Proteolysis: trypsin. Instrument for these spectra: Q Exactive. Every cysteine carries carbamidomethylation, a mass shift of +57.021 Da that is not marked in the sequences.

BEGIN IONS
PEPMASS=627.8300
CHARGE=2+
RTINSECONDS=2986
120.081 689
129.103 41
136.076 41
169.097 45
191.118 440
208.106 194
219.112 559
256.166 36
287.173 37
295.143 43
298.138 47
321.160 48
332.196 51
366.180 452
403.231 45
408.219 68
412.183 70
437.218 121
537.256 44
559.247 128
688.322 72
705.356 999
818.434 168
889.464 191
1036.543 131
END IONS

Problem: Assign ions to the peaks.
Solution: y6 at 705.36; Imm-F at 120.08; b2 at 219.11; b3 at 366.18; a2 at 191.12; y8 at 889.46; y7 at 818.43; y9 at 1036.54; int(PAENF) at 559.25; b4 at 437.22; y6-NH3 at 688.32; int(PAEN) at 412.18; y3 at 408.22; int(FAL) at 332.20; int(PAE) at 298.14; int(PA) at 169.10; int(FF) at 295.14; y1-H2O at 129.10

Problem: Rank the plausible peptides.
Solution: AFFALPAENFK
Estimated probability: 0.99

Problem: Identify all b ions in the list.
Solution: b2, b3 and b4.

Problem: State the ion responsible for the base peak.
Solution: What appears at m/z 705.356 is y6, namely the last 6 residues (PAENFK), charge 1+.